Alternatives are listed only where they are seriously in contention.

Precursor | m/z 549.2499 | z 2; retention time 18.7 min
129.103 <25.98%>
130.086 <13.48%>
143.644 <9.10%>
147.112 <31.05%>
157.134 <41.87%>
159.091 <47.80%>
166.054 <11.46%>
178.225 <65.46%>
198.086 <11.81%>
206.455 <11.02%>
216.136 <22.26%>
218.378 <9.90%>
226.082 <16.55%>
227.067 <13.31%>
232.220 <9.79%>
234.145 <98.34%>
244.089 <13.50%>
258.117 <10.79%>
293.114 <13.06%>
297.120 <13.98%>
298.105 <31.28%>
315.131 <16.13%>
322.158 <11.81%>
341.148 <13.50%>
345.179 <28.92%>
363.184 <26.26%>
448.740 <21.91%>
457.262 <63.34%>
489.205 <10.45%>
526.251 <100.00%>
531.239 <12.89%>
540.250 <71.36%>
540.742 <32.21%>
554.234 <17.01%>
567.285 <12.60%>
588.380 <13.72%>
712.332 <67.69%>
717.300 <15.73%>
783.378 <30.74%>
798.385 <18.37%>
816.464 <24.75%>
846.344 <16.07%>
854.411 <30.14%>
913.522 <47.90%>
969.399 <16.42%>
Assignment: QDAAWYESK (high, 99%)
Modifications: none
Share of listed intensity explained: 64%
Cleavages seen: 7 of 8
Measured neutral mass: 1096.485 Da
Peak identities: y4 = 526.25, y2 = 234.15, precursor-H2O(2+) = 540.25, y5 = 712.33, W immonium = 159.09, precursor-NH3(2+) = 540.74, b3-NH3 = 298.11, y1 = 147.11, y6 = 783.38, y7 = 854.41, y3-H2O = 345.18, y3 = 363.18, y1-H2O = 129.10, y2-H2O = 216.14, b5-H2O = 554.23, b2-H2O = 226.08, b3 = 315.13, b7-H2O = 846.34, b6-H2O = 717.30, b3-H2O = 297.12, b2 = 244.09, y1-NH3 = 130.09, b2-NH3 = 227.07, internal YE = 293.11

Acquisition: The sample analysed here came from Pyropia haitanensis. Sample conditions: material: thalli; treatment: desiccation to 5% relative water content. The peptides result from digestion with trypsin. These are HCD spectra acquired on Orbitrap Fusion Lumos.